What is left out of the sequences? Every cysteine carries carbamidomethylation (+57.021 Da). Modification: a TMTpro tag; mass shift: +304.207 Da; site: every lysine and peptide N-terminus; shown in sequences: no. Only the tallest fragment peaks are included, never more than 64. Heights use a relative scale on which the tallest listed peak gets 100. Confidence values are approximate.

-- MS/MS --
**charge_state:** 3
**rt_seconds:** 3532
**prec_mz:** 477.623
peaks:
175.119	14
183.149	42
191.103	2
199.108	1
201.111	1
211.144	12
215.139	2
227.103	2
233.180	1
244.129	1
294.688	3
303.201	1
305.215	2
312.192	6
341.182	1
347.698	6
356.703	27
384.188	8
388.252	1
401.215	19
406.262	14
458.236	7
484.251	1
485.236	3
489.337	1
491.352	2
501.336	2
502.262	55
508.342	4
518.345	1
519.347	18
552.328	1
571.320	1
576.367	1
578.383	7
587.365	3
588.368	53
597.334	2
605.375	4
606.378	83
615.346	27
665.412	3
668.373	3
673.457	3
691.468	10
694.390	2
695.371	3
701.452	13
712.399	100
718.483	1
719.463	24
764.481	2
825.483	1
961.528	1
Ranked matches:
- TLSIPITPER 99%
Molecular formula: C58[13C]7H112N14[15N]2O19 | Calculated mass: 1429.8465 Da | Explained intensity: 92% | Backbone bonds with an ion: 8 of 9 | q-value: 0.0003 | From protein: Eukaryotic translation initiation factor 3 subunit A (Eif3a, P23116) | Neutral mass: 1429.847 Da | Order taken from the database: P8-E9
Annotation: {"175.119": "y_1", "183.149": "int(IP-28)", "199.108": "int(TP)", "201.111": "y_3^2", "211.144": "int(IP)", "215.139": "int(IT)", "227.103": "int(PE)", "305.215": "cleaved tag", "312.192": "int(PIT)", "347.698": "y_6-18^2", "356.703": "y_6^2", "384.188": "y_3-17", "401.215": "y_3", "406.262": "b_1", "484.251": "y_4-18", "485.236": "y_4-17", "491.352": "a_2", "501.336": "b_2-18", "502.262": "y_4", "519.347": "b_2", "578.383": "a_3", "588.368": "b_3-18", "597.334": "y_5-18", "606.378": "b_3", "615.346": "y_5", "691.468": "a_4", "694.390": "y_6-18", "695.371": "y_6-17", "701.452": "b_4-18", "712.399": "y_6", "719.463": "b_4", "825.483": "y_7"}

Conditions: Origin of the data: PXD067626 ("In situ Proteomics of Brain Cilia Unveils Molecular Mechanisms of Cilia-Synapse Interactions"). Organism(s): Mus musculus. The sample: extract: streptavidin-enriched biotinylated proteins; fraction: fraction 7. The enzyme used for digestion was trypsin. Fragmentation was done with HCD.